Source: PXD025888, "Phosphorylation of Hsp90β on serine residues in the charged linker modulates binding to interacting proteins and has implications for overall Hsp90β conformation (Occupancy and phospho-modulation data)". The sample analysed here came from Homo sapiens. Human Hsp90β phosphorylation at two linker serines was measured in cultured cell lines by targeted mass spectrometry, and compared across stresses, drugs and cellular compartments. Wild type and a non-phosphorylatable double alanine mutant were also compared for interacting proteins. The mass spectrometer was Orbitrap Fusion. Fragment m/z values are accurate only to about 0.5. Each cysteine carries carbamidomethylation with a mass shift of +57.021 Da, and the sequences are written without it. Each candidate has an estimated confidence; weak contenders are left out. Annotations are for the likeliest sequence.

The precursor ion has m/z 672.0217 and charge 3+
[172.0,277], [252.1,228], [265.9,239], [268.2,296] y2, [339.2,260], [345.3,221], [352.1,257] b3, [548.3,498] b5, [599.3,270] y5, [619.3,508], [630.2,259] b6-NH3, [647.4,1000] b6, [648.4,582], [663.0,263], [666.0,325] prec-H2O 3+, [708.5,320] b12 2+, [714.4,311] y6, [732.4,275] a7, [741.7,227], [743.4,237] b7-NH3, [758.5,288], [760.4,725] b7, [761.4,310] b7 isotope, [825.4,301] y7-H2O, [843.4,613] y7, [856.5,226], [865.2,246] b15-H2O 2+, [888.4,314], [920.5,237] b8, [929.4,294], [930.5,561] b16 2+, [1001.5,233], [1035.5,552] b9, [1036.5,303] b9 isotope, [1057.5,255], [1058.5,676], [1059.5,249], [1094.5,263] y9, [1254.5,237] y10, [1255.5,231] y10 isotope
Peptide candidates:
#1 QGR[Label:13C(6)15N(4)]PVVICDK[Label:13C(6)15N(2)]EDTETIK[Label:13C(6)15N(2)] [0.99]
PTMs: a heavy SILAC label on R3, a heavy SILAC label on K10 and a heavy SILAC label on K17; Precursor mass error: +1.1 ppm; Bond coverage: 11 of 16; Protein: Glutamine--fructose-6-phosphate aminotransferase [isomerizing] 1 (GFPT1, Q06210); Residues: 631-647; Protein's organism: Homo sapiens; Order not shown by the fragments: Q1-R3, P4-V5, T13-T15